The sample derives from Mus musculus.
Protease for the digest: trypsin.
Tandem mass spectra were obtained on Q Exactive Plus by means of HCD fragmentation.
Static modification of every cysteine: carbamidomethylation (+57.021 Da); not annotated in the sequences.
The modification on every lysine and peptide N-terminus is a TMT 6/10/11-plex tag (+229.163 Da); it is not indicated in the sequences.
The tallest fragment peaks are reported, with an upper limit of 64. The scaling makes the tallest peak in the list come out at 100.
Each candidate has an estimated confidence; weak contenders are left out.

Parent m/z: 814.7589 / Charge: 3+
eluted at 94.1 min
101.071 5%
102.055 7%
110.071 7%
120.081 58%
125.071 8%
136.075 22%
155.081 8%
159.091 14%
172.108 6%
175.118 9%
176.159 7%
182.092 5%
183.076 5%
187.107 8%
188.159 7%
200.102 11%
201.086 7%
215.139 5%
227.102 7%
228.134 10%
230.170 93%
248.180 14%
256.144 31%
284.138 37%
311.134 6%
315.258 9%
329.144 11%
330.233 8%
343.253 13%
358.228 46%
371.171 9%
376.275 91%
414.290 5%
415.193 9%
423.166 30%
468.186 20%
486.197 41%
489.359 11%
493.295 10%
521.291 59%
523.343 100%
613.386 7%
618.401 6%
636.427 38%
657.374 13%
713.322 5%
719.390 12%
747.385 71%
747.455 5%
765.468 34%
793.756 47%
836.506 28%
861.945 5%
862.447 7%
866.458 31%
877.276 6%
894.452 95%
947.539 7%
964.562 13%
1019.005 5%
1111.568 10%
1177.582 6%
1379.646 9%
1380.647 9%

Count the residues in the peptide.
Its length is 16 residues.

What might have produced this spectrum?
QYPEFPWSDVQAEIFK (0.99)

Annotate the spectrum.
imm(Q) 101.071 | imm(E) 102.055 | imm(F) 120.081 | imm(Y) 136.075 | imm(W) 159.091 | internal QA-CO 172.108 | internal AE-H2O 183.076 | internal QA 200.102 | internal AE 201.086 | internal PE 227.102 | internal VQ 228.134 | cleaved tag 230.170 | internal PW-CO 256.144 | internal PW 284.138 | internal QAE-H2O 311.134 | internal QAE 329.144 | a1 330.233 | b1 358.228 | internal PWS 371.171 | y1 376.275 | internal PWSD 486.197 | a2 493.295 | b2 521.291 | y2 523.343 | y3 636.427 | internal PWSDVQ 713.322 | a4 719.390 | b4 747.385 | y4-H2O 747.455 | y4 765.468 | y5 836.506 | a5 866.458 | b5 894.452 | y6-NH3 947.539 | y6 964.562 | b7 1177.582 | b9 1379.646 | b9 iso1 1380.647

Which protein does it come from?
Tubulin--tyrosine ligase-like protein 12 (Ttll12, Q3UDE2), residues 533 to 548.